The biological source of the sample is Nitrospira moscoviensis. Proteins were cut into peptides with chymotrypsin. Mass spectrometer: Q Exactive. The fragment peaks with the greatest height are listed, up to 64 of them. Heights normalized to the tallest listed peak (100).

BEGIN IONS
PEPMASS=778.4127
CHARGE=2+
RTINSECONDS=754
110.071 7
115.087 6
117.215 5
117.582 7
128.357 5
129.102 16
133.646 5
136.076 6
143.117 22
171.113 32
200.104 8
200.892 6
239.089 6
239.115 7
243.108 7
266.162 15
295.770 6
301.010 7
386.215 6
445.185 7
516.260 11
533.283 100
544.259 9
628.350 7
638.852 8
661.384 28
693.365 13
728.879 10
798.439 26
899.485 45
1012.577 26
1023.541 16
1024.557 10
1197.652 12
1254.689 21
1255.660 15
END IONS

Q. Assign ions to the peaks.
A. 533.283: y4, 899.485: y7, 171.113: b2, 661.384: y5, 1012.577: y8, 798.439: y6, 143.117: a2, 1254.689: y11, 1023.541: b10, 266.162: int HK, 693.365: y12++, 1197.652: y10, 516.260: y4-NH3, 728.879: y13++, 544.259: b6, 638.852: b12++, 110.071: imm(H), 239.115: int TH, 243.108: int GGQ

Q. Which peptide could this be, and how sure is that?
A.
  VAMGGQITHKPRNF	99%

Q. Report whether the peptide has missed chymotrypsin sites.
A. No, none.

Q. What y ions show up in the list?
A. y4, y5, y6, y7, y8, y10, y11, y12 and y13.